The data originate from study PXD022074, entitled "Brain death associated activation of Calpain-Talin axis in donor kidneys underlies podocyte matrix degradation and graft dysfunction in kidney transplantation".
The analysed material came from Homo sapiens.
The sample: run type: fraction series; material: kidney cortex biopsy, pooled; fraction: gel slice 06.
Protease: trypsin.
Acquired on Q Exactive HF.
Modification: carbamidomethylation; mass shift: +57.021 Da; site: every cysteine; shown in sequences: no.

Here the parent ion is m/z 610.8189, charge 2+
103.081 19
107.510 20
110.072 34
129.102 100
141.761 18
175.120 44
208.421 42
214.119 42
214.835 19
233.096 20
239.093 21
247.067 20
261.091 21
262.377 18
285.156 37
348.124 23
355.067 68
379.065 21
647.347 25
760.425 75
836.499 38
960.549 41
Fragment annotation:
m/z 175.120: y(1)+
m/z 233.096: a(2)+
m/z 261.091: b(2)+
m/z 348.124: b(3)+
m/z 647.347: y(5)+
m/z 760.425: y(6)+
m/z 960.549: y(8)+
ID: MESILSKEQR
ID confidence: very high, 99%
Modifications: none | Molecular formula: C50H89N15O18S | Matched intensity: 32% | Source protein: WASH complex subunit 4 (WASHC4, Q2M389) | Location: 416-425 | Species: Homo sapiens | Residues the ladder does not order: M1-E2, S6-Q9